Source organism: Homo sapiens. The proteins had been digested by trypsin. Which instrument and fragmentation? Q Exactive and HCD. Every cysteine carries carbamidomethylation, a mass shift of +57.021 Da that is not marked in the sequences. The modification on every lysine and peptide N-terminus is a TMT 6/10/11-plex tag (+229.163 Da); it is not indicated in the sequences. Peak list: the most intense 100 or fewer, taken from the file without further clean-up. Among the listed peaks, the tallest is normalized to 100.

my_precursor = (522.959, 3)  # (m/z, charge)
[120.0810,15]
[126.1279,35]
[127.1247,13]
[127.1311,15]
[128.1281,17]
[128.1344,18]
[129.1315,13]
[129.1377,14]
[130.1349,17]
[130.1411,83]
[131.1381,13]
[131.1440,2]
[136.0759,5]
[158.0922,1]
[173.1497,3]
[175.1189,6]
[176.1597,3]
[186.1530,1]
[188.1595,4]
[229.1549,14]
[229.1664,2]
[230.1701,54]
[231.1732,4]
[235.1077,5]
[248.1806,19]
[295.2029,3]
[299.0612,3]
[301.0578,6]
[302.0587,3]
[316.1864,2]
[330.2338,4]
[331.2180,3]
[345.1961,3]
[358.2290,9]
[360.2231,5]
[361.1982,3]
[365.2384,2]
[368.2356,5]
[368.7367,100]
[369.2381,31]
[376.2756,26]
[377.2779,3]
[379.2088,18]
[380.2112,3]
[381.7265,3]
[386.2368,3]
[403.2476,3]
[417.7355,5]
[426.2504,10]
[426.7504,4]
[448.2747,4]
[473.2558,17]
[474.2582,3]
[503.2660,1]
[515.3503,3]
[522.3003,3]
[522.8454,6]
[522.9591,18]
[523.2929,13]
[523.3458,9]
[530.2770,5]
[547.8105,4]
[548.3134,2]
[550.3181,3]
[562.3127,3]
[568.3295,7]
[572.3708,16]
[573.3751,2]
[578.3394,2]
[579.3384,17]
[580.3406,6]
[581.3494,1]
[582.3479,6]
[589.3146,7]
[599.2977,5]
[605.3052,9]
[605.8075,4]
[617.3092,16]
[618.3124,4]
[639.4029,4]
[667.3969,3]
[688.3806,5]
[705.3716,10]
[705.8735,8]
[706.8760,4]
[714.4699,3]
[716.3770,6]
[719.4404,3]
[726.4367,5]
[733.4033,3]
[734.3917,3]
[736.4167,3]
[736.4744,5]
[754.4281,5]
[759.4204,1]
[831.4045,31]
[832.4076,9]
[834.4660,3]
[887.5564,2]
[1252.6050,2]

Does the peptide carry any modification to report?
No modifications to list.

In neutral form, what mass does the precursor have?
Computed: 1565.855 Da. Method: (m/z − 1.00728) × 3.

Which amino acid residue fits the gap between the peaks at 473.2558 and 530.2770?
Spacing 57.0212 -> glycine (G), residue mass 57.0215.

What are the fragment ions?
* 368.7367 = y4 2+
* 130.1411 = reporter ion
* 230.1701 = tag ion
* 126.1279 = reporter ion
* 369.2381 = y4 2+ isotope
* 831.4045 = b6
* 376.2756 = y1
* 522.9591 = prec 3+
* 128.1344 = reporter ion
* 130.1349 = reporter ion
* 473.2558 = b2
* 128.1281 = reporter ion
* 617.3092 = b4
* 572.3708 = y3-NH3
* 127.1311 = reporter ion
* 120.0810 = F immonium
* 129.1377 = reporter ion
* 129.1315 = reporter ion
* 127.1247 = reporter ion
* 523.2929 = prec 3+ isotope
* 131.1381 = reporter ion
* 426.2504 = y5 2+
* 832.4076 = b6 isotope
* 358.2290 = b1
* 589.3146 = a4
* 716.3770 = b5
* 360.2231 = y4-NH3 2+
* 530.2770 = b3
* 688.3806 = a5
* 417.7355 = y5-NH3 2+
* 599.2977 = b4-H2O
* 231.1732 = tag ion isotope
* 547.8105 = y8 2+
* 426.7504 = y5 2+ isotope
* 330.2338 = a1
* 618.3124 = b4 isotope
* 515.3503 = y2-NH3
* 474.2582 = b2 isotope
* 377.2779 = y1 isotope
* 361.1982 = int(FGR)
* 719.4404 = y4-NH3
* 834.4660 = y5-NH3
* 295.2029 = y3 2+
* 573.3751 = y3-NH3 isotope
* 548.3134 = y8 2+ isotope
* 131.1440 = reporter ion

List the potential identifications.
* QDGSVDFGRK | 0.99

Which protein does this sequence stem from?
Fibrinogen beta chain (FGB, P02675), residues 286 to 295.

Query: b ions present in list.
b1, b2, b3, b4, b5 and b6.

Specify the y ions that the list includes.
y1, y3, y4, y5 and y8.

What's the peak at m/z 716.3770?
mz=716.3770; ion=b5; description=the first 5 residues (QDGSV), charge 1+